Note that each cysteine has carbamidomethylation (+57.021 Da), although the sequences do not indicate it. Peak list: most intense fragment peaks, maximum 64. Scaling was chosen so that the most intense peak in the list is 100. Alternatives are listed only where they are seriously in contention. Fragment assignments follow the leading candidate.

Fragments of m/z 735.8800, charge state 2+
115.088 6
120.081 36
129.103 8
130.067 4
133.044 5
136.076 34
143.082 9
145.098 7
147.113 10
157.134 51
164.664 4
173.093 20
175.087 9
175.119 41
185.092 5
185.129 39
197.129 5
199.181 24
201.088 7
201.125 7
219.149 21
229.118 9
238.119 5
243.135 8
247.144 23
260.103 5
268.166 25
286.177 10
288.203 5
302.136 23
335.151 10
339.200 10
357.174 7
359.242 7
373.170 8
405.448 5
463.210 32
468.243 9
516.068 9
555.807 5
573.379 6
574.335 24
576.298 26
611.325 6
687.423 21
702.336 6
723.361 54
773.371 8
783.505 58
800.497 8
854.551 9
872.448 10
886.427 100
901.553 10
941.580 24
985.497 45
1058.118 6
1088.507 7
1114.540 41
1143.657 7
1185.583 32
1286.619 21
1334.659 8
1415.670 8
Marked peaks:
120.081: imm F
133.044: imm C(cam)
136.076: imm Y
145.098: internal TA-CO
157.134: a2
173.093: internal TA
175.119: y1
185.129: b2
201.088: internal AE
201.125: internal EV-CO
229.118: internal EV
268.166: b3-H2O
286.177: b3
302.136: internal TAE
335.151: y2
339.200: b4-H2O
463.210: y3
468.243: b5-H2O
576.298: y4
723.361: y5
886.427: y6
985.497: y7
1114.540: y8
1185.583: y9
1286.619: y10
Match: ALTAEVYFLQCR (90%)
Mods: only the fixed ones | Molecular formula: C66H103N17O19S | Matched intensity: 62% | Bonds covered: 10 of 11 | Protein's organism: Homo sapiens | Order not shown by the fragments: A1-L2

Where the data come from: Derived from Homo sapiens. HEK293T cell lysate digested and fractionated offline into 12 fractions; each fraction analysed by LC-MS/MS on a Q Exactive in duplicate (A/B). Experimental condition: strain: HEK293T; material: cells; method: Q Exactive, data-dependent MS/MS. Protease: trypsin. The fragments were produced by HCD.